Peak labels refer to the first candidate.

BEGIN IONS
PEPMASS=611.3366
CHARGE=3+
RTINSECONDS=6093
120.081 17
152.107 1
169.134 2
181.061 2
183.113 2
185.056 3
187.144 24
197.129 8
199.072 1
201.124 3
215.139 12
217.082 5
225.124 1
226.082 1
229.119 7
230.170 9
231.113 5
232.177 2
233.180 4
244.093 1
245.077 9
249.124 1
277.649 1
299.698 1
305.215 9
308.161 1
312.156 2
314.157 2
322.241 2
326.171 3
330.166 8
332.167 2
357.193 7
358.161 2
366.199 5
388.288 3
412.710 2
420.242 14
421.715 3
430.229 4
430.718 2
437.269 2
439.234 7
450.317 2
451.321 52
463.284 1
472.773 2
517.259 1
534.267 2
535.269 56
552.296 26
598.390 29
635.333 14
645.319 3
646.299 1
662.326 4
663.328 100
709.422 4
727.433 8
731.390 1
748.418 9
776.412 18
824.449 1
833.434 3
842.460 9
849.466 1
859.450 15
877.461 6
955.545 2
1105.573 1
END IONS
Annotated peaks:
- b3, 663.328
- b2, 535.269
- y1, 451.321
- y2, 598.390
- int IT-CO, 187.144
- b4, 776.412
- imm(F), 120.081
- b5-H2O, 859.450
- b1, 420.242
- a3, 635.333
- int IT, 215.139
- a4, 748.418
- y4, 842.460
- int DE, 245.077
- tag ion, 305.215
- int TLD, 330.166
- int IT-H2O, 197.129
- y3, 727.433
- int LD, 229.119
- b5, 877.461
- int DE-CO, 217.082
- y3-H2O, 709.422
- int LD-CO, 201.124
- b3-H2O, 645.319
- y5, 955.545
- int TLD-H2O, 312.156
- int LDE, 358.161
- b3-NH3, 646.299
- b7, 1105.573
- b2-H2O, 517.259
- y2++, 299.698
- int DQ, 244.093
- a5, 849.466
- y4-H2O, 824.449
Likeliest peptide: [+304.2071]-DDQITLDEFK[+304.2071]
Probability: 0.99
Calculated mass: 1830.9860 Da
Matched intensity: 79%
Bond coverage: 9 of 9
Source protein: Visinin-like protein 1 (Vsnl1, P62762)
Neutral mass: 1830.988 Da
Order not shown by the fragments: none

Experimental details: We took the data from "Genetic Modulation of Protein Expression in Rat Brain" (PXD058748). In terms of species, the sample is from Rattus norvegicus. Conditions of this sample: material: whole brain. Proteins were proteolysed with trypsin. Fragmentation was carried out by HCD, with Orbitrap Fusion as the instrument.